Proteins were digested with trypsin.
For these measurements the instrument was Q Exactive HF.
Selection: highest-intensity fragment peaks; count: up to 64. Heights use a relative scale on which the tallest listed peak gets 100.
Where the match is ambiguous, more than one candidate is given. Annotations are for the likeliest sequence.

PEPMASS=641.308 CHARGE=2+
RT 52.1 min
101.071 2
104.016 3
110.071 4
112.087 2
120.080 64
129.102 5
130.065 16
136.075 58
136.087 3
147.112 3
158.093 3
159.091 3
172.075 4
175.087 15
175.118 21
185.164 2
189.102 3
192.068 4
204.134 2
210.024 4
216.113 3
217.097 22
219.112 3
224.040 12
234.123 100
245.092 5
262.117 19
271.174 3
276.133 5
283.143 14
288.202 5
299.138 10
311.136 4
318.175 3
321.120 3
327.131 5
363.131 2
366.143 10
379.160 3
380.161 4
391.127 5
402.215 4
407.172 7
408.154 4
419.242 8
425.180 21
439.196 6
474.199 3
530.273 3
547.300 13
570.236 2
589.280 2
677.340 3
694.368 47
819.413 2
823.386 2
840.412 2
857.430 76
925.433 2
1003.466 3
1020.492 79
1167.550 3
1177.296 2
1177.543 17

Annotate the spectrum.
175.12 y1 +R | 288.20 y2 +L | 419.24 y3 +M | 547.30 y4 +Q | 694.37 y5 +F | 857.43 y6 +Y | 1020.49 y7 +Y | 1167.55 y8 +F | 262.12 b2 +NF | 425.18 b3 +Y | 158.09 y1-NH3 | 271.17 y2-NH3 | 402.22 y3-NH3 | 530.27 y4-NH3 | 677.34 y5-NH3 | 1003.47 y7-NH3 | 245.09 b2-NH3 | 407.17 b3-H2O | 408.15 b3-NH3 | 570.24 b4-H2O | 234.12 a2 | 276.13 internal FQ | 283.14 internal FY-CO | 299.14 internal YY-CO | 311.14 internal FY | 327.13 internal YY | 439.20 internal YFQ | 474.20 internal FYY | 101.07 Q immonium | 112.09 R-NH3 immonium | 120.08 F immonium | 136.08 Y immonium

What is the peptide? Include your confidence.
NFYYFQMLR
Assignment confidence: 0.99

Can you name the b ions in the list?
b2 and b3.